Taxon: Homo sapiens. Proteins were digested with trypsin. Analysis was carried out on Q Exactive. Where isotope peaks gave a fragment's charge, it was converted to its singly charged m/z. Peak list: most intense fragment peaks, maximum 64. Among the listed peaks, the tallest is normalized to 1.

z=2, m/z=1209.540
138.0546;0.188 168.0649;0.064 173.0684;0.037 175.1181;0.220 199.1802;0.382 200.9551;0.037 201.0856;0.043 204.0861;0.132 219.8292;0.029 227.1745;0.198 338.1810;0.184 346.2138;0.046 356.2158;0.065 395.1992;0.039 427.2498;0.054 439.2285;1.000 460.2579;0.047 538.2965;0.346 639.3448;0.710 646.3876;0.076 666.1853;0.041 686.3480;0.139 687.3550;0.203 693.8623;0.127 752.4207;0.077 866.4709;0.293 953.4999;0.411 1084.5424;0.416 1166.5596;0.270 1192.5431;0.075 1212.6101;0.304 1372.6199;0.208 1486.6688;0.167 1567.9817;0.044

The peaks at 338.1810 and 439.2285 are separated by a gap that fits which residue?
Gap of 101.0475 observed, consistent with residue mass 101.0477 for threonine (T).

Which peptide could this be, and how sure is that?
LIEAEDNM[Oxidation]NC[Carbamidomethyl]QMSNITVTYR, probability 0.99

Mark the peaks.
mz,ion
175.1181,y1
199.1802,a2
201.0856,int EA
227.1745,b2
338.1810,y2
356.2158,b3
427.2498,b4
439.2285,y3
538.2965,y4
639.3448,y5
752.4207,y6
866.4709,y7
953.4999,y8
1084.5424,y9
1212.6101,y10
1372.6199,y11
1486.6688,y12

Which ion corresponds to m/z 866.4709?
The signal at m/z 866.4709 corresponds to y7, namely the last 7 residues (NITVTYR), charge 1+.

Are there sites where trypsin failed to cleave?
No missed sites.